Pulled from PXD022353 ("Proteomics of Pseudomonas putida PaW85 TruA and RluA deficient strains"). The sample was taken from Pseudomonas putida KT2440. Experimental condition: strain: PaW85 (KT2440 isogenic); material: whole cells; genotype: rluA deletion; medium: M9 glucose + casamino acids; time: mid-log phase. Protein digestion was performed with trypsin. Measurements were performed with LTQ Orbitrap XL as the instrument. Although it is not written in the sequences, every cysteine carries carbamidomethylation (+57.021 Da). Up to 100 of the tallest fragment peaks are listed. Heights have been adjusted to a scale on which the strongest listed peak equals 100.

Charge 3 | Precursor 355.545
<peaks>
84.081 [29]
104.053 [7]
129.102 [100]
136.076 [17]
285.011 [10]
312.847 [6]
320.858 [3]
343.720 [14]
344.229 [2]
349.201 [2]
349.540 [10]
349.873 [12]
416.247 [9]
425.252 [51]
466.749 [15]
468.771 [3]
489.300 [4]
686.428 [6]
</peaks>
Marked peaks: 686.428 is y(6)+, 343.720 is y(6)++, 425.252 is y(7)++, 489.300 is y(8)++, 129.102 is y(1)-H2O+, 416.247 is y(7)-H2O++, 349.540 is parent-H2O+++, 349.873 is parent-NH3+++, 84.081 is imm K-NH3, 136.076 is imm Y
Candidate: SKYGTKRPK (90%)
Molecular formula: C47H81N15O13
Intensity explained: 84%
Cleavages seen: 3 of 8
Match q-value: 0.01
Protein: Small ribosomal subunit protein uS12 (rpsL, Q88QP0)
Species: Pseudomonas putida
Precursor neutral mass: 1063.613 Da
Residues the ladder does not order: G4-K9